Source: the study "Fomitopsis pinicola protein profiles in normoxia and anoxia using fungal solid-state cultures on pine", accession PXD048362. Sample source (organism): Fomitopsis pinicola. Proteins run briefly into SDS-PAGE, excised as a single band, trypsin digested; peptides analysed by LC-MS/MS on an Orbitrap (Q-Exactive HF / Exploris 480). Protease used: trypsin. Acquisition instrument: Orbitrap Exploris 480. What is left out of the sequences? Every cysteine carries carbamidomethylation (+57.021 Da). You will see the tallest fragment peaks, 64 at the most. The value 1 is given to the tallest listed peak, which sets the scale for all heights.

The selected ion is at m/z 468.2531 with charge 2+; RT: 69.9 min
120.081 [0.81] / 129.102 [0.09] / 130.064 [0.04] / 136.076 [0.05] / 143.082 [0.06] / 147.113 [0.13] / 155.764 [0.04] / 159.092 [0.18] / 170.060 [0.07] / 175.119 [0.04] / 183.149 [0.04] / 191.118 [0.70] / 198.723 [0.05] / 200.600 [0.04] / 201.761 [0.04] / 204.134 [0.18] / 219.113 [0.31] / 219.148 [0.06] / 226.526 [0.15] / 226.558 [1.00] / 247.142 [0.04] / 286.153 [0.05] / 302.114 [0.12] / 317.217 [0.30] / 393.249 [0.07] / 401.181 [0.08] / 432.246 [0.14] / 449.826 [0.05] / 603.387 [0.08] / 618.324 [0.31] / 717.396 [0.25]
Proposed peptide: AFVWDLGK
Certainty: 0.99
Other contenders: nothing close
Modified residues: none
Elemental formula: C46H66N10O11
Theoretical neutral mass: 934.4913 Da
Precursor error: +0.4 ppm
Explained intensity: 67%
Cleavages seen: 6 of 7
Observed mass: 934.492 Da
Fragment assignments:
147.113,y1
204.134,y2
317.217,y3
432.246,y4
618.324,y5
717.396,y6
219.113,b2
129.102,y1-H2O
191.118,a2
219.148,FV-CO internal
247.142,FV internal
286.153,VW internal
302.114,WD internal
401.181,VWD internal
120.081,F immonium
159.092,W immonium